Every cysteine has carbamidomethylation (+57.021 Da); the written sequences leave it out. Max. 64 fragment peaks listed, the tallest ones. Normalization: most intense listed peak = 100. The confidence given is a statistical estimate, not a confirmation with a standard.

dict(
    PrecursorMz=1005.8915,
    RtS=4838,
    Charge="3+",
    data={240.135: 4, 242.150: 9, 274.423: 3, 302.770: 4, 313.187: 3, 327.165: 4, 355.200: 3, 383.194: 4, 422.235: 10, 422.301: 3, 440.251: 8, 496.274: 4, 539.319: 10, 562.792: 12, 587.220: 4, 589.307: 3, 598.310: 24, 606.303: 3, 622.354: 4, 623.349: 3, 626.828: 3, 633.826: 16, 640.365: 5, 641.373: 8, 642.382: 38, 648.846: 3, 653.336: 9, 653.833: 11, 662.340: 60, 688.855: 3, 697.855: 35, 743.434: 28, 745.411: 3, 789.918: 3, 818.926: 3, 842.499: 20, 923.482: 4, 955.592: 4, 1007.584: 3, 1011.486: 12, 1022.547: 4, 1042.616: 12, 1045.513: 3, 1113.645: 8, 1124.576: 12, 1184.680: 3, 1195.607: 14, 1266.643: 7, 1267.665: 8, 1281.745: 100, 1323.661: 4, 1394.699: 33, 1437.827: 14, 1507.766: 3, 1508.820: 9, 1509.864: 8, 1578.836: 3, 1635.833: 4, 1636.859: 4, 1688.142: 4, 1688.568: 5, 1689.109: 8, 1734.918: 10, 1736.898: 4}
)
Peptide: DGYNHPLTLLAAGAIAGVPAASLVTPADVIK
How sure: 99%
Next best: none close
Formula: C137H223N35O41 | Share of listed intensity explained: 84% | Precursor neutral mass: 3014.653 Da | Order not shown by the fragments: D1-H5, P6-L9, P26-K31
Peaks accounted for:
642.382: y6
743.434: y7
842.499: y8
955.592: y9
1042.616: y10
1113.645: y11
1184.680: y12
1281.745: y13
641.373: y13(2+)
1437.827: y15
587.220: b5
1011.486: b9
1124.576: b10
562.792: b10(2+)
1195.607: b11
598.310: b11(2+)
1266.643: b12
633.826: b12(2+)
1323.661: b13
662.340: b13(2+)
1394.699: b14
697.855: b14(2+)
1507.766: b15
1578.836: b16
789.918: b16(2+)
1635.833: b17
1734.918: b18
313.187: y6-NH3(2+)
589.307: b11-H2O(2+)
653.336: b13-H2O(2+)
653.833: b13-NH3(2+)
688.855: b14-H2O(2+)
1022.547: b22-NH3(2+)
240.135: PAA internal
242.150: GAI internal
327.165: PAAS internal
383.194: PADV internal
440.251: PAASL internal
496.274: PADVI internal
539.319: PAASLV internal

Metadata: The specimen is from Drosophila melanogaster. enzyme=trypsin. MS instrument: Q Exactive HF | fragmentation: HCD.